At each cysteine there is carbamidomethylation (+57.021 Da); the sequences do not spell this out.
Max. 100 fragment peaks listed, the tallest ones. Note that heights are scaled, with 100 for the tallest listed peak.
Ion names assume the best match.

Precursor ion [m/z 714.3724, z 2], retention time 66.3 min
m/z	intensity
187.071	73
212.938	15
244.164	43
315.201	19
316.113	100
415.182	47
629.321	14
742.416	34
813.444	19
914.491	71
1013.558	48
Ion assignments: 244.164 = y2; 315.201 = y3; 629.321 = y6; 742.416 = y7; 813.444 = y8; 914.491 = y9; 1013.558 = y10; 187.071 = b2; 316.113 = b3; 415.182 = b4
First choice: ADEVVTAINEAAPK
Posterior probability: 99%
Mods: none; Monoisotopic mass: 1426.7304 Da; Error: -0.1 ppm; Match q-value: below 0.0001; Residues whose order the peaks leave open: A1-D2, N9-A11, P13-K14

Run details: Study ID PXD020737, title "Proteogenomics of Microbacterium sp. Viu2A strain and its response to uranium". The analysed material came from Microbacterium sp. The sample: strain: Viu2A. Digest: trypsin. The experiment used Q Exactive HF as its mass spectrometer.